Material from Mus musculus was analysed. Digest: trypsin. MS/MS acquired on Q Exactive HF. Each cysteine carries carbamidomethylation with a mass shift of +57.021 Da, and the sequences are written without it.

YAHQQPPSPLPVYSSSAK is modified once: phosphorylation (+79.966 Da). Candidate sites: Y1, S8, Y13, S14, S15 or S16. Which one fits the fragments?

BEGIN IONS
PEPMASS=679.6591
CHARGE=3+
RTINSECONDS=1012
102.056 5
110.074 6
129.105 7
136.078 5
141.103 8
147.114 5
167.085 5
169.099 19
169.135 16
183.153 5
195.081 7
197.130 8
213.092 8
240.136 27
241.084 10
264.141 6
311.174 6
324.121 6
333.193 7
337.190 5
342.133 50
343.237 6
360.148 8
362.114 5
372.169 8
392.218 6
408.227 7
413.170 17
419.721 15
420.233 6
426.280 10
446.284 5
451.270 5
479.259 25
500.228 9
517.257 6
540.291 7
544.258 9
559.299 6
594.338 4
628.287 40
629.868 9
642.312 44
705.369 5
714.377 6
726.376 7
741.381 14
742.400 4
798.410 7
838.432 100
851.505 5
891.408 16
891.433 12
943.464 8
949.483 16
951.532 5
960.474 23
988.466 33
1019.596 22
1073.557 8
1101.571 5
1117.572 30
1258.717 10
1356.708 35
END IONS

The site turns out to be S8: YAHQQPPS(ph)PLPVYSSSAK. When tested against y8++ at 419.721, y6 at 642.312 and y8 at 838.432, the placement at S8 holds and the placement at Y13 does not. For y8++ at 419.721, y6 at 642.312 and y8 at 838.432, S8 gives a match and placement on S14 gives none. The modification must be on S8, not on Y1, to fit b3 at 372.169, b4 at 500.228 and b5 at 628.287.

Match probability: 99%
Ions assigned: 110.074 immonium H, 136.078 immonium Y, 147.114 y1, 169.135 internal PV-CO, 197.130 internal PV, 362.114 internal PPS(ph), 372.169 b3, 392.218 y4, 419.721 y8++, 500.228 b4, 559.299 y11-H3PO4++, 628.287 b5, 642.312 y6, 741.381 y7, 838.432 y8, 891.408 b8-H3PO4, 988.466 b9-H3PO4